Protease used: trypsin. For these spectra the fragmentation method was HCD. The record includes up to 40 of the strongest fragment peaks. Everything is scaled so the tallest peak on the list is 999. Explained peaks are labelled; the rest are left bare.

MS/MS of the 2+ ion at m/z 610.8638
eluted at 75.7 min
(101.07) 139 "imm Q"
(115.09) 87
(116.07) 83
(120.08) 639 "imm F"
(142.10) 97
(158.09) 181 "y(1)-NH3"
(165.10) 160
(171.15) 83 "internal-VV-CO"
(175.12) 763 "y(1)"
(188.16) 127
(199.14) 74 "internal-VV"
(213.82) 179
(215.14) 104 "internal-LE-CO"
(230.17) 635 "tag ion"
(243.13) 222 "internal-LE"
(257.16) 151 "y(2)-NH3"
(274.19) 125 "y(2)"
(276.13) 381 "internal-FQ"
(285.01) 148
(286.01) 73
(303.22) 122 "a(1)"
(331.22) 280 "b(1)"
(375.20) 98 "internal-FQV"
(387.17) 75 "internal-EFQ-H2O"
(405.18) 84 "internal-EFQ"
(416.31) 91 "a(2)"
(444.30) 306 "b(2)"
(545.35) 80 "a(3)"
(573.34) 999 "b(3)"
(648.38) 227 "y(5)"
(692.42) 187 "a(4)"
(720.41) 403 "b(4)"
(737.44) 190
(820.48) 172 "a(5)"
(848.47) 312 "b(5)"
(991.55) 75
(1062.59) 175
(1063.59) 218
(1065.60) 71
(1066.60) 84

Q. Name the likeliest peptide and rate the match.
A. (tmt)-TLEFQVVR (confidence 99%)

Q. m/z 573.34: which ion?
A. Peak m/z 573.34 -> b(3): the first 3 residues (TLE), charge 1+.

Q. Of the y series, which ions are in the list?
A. y1, y2 and y5.